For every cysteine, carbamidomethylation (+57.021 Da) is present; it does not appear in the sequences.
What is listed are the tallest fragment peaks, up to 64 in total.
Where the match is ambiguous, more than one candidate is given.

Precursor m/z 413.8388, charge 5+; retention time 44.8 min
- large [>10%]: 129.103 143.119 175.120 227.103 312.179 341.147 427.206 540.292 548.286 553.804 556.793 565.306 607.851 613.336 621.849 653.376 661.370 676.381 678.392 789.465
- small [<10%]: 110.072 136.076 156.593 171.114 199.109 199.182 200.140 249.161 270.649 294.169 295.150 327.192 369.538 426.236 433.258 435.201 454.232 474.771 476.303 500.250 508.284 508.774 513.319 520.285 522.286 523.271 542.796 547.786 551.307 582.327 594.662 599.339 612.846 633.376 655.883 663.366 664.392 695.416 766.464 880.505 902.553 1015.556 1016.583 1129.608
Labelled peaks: 175.120 is y1+ +R, 312.179 is y2+ +H, 156.593 is y2++, 427.206 is y3+ +D, 540.292 is y4+ +L, 270.649 is y4++, 653.376 is y5+ +I, 327.192 is y5++, 766.464 is y6+ +L, 880.505 is y7+ +N, 294.169 is y7+++, 553.804 is y9++ +PE, 369.538 is y9+++, 594.662 is y14+++, 171.114 is b2+ +GI, 295.150 is y2-NH3+, 522.286 is y4-H2O+, 143.119 is a2+, 199.109 is int. PE-CO, 227.103 is int. PE, 341.147 is int. PEN, 433.258 is int. IYR, 435.201 is int. YRD, 454.232 is int. PENL, 513.319 is int. RDLK, 548.286 is int. IYRD, 110.072 is imm(H), 136.076 is imm(Y)
First choice: GIIYRDLKPENLILDHR
Assignment confidence: 0.99
Modified residues: none
Elemental formula: C93H153N27O26
Error: +4.6 ppm
Explained intensity: 62%
Bond coverage: 10 of 16
Protein: cGMP-dependent protein kinase 1 (PRKG1, Q13976)
Protein positions: 479-495
Stretches of unproven order: G1-I2, Y4-K8, P9-E10

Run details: Sampled organism(s): Homo sapiens. Protease: trypsin. For these spectra the fragmentation method was HCD.